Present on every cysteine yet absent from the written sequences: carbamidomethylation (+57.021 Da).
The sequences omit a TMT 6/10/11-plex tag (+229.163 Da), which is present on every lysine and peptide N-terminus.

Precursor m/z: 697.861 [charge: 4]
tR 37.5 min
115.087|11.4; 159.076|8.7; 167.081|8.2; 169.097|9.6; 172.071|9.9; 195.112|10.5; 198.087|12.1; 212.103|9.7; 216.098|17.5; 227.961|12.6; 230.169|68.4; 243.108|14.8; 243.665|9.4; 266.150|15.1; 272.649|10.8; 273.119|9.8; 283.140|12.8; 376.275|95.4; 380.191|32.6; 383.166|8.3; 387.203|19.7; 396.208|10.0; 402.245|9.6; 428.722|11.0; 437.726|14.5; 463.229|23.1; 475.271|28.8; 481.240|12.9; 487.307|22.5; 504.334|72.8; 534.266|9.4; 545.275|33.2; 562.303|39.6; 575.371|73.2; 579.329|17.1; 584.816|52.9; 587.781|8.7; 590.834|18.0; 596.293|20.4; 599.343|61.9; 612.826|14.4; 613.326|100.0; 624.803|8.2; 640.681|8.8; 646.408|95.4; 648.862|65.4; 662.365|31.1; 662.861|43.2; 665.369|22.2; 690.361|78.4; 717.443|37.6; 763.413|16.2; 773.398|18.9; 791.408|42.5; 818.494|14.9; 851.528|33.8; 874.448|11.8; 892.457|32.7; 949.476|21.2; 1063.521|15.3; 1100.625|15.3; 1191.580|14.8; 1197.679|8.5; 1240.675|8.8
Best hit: SGTSQTTGNQGTGANPPANTAAAQK (near certain, 99%)
Modified residues: only the fixed ones
Calculated monoisotopic mass: 2787.4153 Da
Share of listed intensity explained: 65%
Protein match: Centrosome-associated zinc finger protein Cp190 (Cp190, Q24478)
Species: Drosophila melanogaster
Residues the ladder does not order: S1-T3, G11-N15, P17-N19
Fragment assignments:
int. GT	159.08
int. PA	169.10
int. GN	172.07
int. PP	195.11
int. SQ-H2O	198.09
int. NP	212.10
int. SQ	216.10
whole tag	230.17
int. NQ	243.11
int. PPA	266.15
int. TGN	273.12
int. ANP	283.14
y1	376.28
int. ANPP	380.19
b3	475.27
int. PPANT	481.24
y2-NH3	487.31
y2	504.33
b4	562.30
y3	575.37
y10-NH3^2	590.83
y10^2	599.34
y4	646.41
a5	662.37
b5	690.36
y5	717.44
a6	763.41
b6-H2O	773.40
b6	791.41
y6	818.49
b7-H2O	874.45
b7	892.46
b8	949.48
b9	1063.52
y9	1100.63
b10	1191.58
y10	1197.68

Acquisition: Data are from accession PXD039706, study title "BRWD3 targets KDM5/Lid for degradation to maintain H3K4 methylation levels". The sample material stems from Drosophila melanogaster. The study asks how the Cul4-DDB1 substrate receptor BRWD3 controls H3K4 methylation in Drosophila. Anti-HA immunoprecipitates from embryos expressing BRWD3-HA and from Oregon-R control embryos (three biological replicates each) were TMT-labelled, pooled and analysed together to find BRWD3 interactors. Recorded for this sample: material: embryos; time: 18-24 h after egg laying; extract: anti-HA immunoprecipitation; mixed conditions: BRWD3-HA IP and Oregon-R control IP, 3 replicates each. Enzyme: trypsin. Instrument: Orbitrap Fusion; fragmentation: HCD.